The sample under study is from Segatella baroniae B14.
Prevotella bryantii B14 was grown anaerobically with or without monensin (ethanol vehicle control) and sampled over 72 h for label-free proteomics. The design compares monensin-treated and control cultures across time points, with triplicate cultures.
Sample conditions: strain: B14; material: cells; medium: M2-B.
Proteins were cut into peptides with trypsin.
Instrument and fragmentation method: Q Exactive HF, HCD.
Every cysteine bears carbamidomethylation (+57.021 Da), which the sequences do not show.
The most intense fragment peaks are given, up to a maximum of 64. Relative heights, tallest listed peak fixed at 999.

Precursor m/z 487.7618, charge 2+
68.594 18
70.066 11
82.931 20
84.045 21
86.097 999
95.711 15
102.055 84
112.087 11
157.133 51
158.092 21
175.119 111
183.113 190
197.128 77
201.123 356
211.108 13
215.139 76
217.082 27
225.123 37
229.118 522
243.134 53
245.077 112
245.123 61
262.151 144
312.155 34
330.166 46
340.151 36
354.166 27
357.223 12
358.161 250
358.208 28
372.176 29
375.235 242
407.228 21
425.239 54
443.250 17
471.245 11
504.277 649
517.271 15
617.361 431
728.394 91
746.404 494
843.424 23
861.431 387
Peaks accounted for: 175.119: y1, 262.151: y2, 375.235: y3, 504.277: y4, 617.361: y5, 746.404: y6, 861.431: y7, 229.118: b2, 358.161: b3, 471.245: b4, 158.092: y1-NH3, 245.123: y2-NH3, 357.223: y3-H2O, 358.208: y3-NH3, 728.394: y6-H2O, 843.424: y7-H2O, 211.108: b2-H2O, 340.151: b3-H2O, 201.123: a2, 330.166: a3, 443.250: a4, 215.139: EI-CO internal, 217.082: DE-CO internal, 225.123: EI-H2O internal, 243.134: EI internal, 245.077: DE internal, 354.166: EIE-H2O internal, 372.176: EIE internal, 84.045: immonium E-H2O, 86.097: immonium L/I, 102.055: immonium E, 112.087: immonium R-NH3
Peptide: LDEIEISR
ID confidence: confident, 99%
Lower-ranked matches: n/a
Modified residues: none
Mass error: +1.0 ppm
Share of listed intensity explained: 91%
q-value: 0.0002
Protein: Exo-1,4-beta glucosidase (PBR_0352, D8DY03)
Location: 461-468
Protein's organism: Segatella baroniae
Measured neutral mass: 973.509 Da